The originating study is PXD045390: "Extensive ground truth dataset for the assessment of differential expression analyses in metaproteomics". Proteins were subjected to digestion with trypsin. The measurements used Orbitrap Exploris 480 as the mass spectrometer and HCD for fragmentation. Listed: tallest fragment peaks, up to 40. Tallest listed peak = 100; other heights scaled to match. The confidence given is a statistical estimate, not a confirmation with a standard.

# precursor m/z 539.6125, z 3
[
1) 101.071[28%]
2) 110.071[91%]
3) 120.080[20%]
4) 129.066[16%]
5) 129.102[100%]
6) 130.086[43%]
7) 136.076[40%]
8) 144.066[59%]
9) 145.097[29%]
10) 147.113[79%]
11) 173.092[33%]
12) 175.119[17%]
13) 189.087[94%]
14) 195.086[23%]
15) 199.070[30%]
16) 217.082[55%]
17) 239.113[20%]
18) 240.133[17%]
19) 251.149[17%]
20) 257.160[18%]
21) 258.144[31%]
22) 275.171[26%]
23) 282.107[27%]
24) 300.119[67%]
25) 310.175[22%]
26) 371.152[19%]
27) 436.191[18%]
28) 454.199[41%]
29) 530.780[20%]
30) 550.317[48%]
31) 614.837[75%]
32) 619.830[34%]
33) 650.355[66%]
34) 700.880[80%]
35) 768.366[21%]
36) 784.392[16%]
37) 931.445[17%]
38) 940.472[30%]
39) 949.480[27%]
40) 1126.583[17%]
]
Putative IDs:
  DTTAEAARPSTAAVQK	0.90
Modifications: none
Molecular formula: C66H113N21O26
Calculated mass: 1615.8166 Da
Error: -0.6 ppm
Share of listed intensity explained: 60%
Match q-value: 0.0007
Identified fragments:
[
1) 101.071[28%] [imm Q]
2) 110.071[91%] [?]
3) 120.080[20%] [?]
4) 129.066[16%] [?]
5) 129.102[100%] [y1-H2O]
6) 130.086[43%] [y1-NH3]
7) 136.076[40%] [?]
8) 144.066[59%] [?]
9) 145.097[29%] [TA-CO internal]
10) 147.113[79%] [y1]
11) 173.092[33%] [TA internal]
12) 175.119[17%] [?]
13) 189.087[94%] [a2]
14) 195.086[23%] [?]
15) 199.070[30%] [b2-H2O]
16) 217.082[55%] [b2]
17) 239.113[20%] [?]
18) 240.133[17%] [?]
19) 251.149[17%] [?]
20) 257.160[18%] [y2-H2O]
21) 258.144[31%] [y2-NH3]
22) 275.171[26%] [y2]
23) 282.107[27%] [?]
24) 300.119[67%] [b3-H2O]
25) 310.175[22%] [?]
26) 371.152[19%] [b4-H2O]
27) 436.191[18%] [?]
28) 454.199[41%] [?]
29) 530.780[20%] [?]
30) 550.317[48%] [y11++]
31) 614.837[75%] [y12++]
32) 619.830[34%] [?]
33) 650.355[66%] [y13++]
34) 700.880[80%] [y14++]
35) 768.366[21%] [?]
36) 784.392[16%] [?]
37) 931.445[17%] [?]
38) 940.472[30%] [?]
39) 949.480[27%] [?]
40) 1126.583[17%] [?]
]